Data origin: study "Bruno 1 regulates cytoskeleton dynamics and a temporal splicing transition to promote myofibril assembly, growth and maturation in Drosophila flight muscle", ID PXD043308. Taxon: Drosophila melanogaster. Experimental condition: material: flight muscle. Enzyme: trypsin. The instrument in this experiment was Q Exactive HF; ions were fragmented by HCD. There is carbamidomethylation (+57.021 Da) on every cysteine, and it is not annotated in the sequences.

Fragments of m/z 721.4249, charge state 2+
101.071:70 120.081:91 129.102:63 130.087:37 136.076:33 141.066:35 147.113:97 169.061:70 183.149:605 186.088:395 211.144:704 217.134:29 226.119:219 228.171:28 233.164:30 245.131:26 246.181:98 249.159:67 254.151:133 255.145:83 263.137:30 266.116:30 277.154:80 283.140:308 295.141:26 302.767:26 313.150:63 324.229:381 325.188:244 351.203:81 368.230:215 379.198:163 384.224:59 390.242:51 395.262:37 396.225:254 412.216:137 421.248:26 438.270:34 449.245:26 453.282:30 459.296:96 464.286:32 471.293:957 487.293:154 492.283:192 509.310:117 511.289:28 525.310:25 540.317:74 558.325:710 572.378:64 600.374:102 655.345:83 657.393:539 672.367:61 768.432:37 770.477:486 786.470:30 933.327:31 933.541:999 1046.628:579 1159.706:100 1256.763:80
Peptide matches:
1) ANPLLYLVSPQVK (99%)
Molecular formula: C68H112N16O18; Calculated monoisotopic mass: 1440.8341 Da; Precursor mass error: +0.8 ppm; Intensity explained: 90%; Bonds covered: 10 of 12; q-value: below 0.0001; From protein: Junctophilin (jp, Q966S5); Species: Drosophila melanogaster; Stretches of unproven order: A1-N2, P10-Q11
Labelled peaks: {"y8": 933.541, "y4": 471.293, "y5": 558.325, "internal PL": 211.144, "internal PL-CO": 183.149, "y9": 1046.628, "y6": 657.393, "y7": 770.477, "b2": 186.088, "internal PLL": 324.229, "b3": 283.140, "b4": 396.225, "internal NPL": 325.188, "internal PQ": 226.119, "a4": 368.230, "b5-NH3": 492.283, "b4-NH3": 379.198, "internal PLLY": 487.293, "b5": 509.310, "internal PLLYL": 600.374, "y10": 1159.706, "y2": 246.181, "y1": 147.113, "a3": 255.145, "b6-NH3": 655.345, "internal LY": 277.154, "y11": 1256.763, "y5-H2O": 540.317, "b2-NH3": 169.061, "Q immonium": 101.071, "internal LY-CO": 249.159, "internal SPQ": 313.150, "y1-H2O": 129.102, "b6": 672.367, "internal LLY": 390.242, "y1-NH3": 130.087, "b7-NH3": 768.432, "internal NPLL": 438.270, "Y immonium": 136.076, "y4-H2O": 453.282, "b3-NH3": 266.116, "y2-H2O": 228.171, "internal SPQ-H2O": 295.141}